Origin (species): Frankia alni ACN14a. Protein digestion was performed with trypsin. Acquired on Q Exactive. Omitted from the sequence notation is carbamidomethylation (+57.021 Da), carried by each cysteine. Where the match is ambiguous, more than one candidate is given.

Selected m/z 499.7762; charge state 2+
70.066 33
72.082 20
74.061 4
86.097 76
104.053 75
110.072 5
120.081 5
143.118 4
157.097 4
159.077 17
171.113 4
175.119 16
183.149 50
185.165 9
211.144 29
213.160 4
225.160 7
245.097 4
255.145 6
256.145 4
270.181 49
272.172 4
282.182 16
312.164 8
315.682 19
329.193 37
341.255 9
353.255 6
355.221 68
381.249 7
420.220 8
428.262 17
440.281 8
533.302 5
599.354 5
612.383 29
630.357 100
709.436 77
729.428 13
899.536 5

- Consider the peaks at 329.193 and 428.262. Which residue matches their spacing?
  A difference of 99.069 is observed; it matches valine (V), residue mass 99.068.

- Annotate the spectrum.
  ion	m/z
y7+	709.436
imm L/I	86.097
imm M	104.053
y7++	355.221
internal PL-CO	183.149
y3+	329.193
imm P	70.066
y6+	612.383
internal PL	211.144
imm V	72.082
b2+	159.077
y4+	428.262
internal PLA	282.182
y1+	175.119
y3-NH3+	312.164
internal PLAV	381.249
a1+	74.061
internal AV-CO	143.118
internal AV	171.113

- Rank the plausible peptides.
  TGMPLAVPGR - confident, 99%

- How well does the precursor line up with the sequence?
  From the calculated m/z, 499.7762, an error of 0.0 ppm follows.

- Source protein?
  NERD domain-containing protein (FRAAL6637, Q0RBC6), residues 317 to 326.

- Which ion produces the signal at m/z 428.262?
  m/z 428.262 = y4+; the last 4 residues (VPGR), charge 1+.

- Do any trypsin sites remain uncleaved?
  None present.